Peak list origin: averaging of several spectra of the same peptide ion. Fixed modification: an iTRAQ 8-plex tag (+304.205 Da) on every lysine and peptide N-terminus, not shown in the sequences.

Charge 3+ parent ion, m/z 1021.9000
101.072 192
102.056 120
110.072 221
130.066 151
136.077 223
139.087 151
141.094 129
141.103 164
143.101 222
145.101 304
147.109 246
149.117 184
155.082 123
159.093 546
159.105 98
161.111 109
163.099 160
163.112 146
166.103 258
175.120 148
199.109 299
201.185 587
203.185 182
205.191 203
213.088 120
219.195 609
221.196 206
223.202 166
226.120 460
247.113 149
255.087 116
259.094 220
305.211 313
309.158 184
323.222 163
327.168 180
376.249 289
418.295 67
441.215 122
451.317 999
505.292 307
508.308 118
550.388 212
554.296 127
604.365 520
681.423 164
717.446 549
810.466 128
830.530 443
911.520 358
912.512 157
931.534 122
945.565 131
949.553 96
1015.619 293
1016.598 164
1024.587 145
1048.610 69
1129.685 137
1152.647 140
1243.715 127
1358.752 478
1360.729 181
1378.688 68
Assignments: [(451.317, "y1"), (550.388, "y2"), (681.423, "y3"), (810.466, "y4"), (911.520, "y5"), (1024.587, "y6"), (1152.647, "y7"), (376.249, "b1"), (505.292, "b2"), (604.365, "b3"), (717.446, "b4"), (830.530, "b5"), (1015.619, "b7"), (1243.715, "b9"), (1358.752, "b10"), (309.158, "internal PQT-H2O"), (327.168, "internal PQT"), (441.215, "internal PQTN"), (554.296, "internal PQTNL"), (101.072, "Q immonium"), (102.056, "E immonium"), (305.211, "whole tag"), (912.512, "y5 isotope")]
Proposed sequence: AEVLINAIDDPQTNLQLTEMVK, probability 99%
Modifications: only the fixed ones
Molecular formula: C120[13C]14H227N33[15N]2O43S
Theoretical neutral mass: 3062.6783 Da
Bond coverage: 15 of 21

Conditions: The sample was sourced from Escherichia coli. Fragmentation | HCD.